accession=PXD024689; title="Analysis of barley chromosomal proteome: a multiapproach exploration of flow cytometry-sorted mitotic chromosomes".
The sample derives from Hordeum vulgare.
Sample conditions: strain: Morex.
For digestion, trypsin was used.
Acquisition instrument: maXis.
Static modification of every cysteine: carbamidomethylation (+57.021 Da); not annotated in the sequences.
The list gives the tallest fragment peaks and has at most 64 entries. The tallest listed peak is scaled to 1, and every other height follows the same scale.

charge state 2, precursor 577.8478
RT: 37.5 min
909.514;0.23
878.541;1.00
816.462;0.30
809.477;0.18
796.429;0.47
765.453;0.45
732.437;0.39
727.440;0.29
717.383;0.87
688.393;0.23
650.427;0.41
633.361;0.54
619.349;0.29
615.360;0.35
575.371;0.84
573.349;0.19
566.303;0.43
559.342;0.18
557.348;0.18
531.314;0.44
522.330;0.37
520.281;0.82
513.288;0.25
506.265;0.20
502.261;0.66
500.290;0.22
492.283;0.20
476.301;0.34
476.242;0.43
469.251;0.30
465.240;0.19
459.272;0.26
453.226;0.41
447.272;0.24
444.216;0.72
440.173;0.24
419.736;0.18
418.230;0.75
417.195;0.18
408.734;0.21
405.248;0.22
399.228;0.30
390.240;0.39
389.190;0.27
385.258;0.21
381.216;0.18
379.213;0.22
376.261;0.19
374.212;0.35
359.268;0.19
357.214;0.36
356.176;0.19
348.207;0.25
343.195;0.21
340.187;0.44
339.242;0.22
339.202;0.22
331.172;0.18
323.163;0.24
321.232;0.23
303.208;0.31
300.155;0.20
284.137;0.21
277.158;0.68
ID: LYLDKYIVK
Est. probability: 99%
Formula: C57H91N11O14
Precursor error: +5.5 ppm
Share of listed intensity explained: 29%
Bonds covered: 6 of 8
Neutral mass: 1153.681 Da
Order not shown by the fragments: L1-Y2, V8-K9
Annotation:
277.16,b_2+
357.21,int LDK
359.27,y_3+
390.24,b_3+
520.28,int YLDK
522.33,y_4+
615.36,b_5-H2O+
633.36,b_5+
650.43,y_5+
765.45,y_6+
796.43,b_6+
878.54,y_7+
909.51,b_7+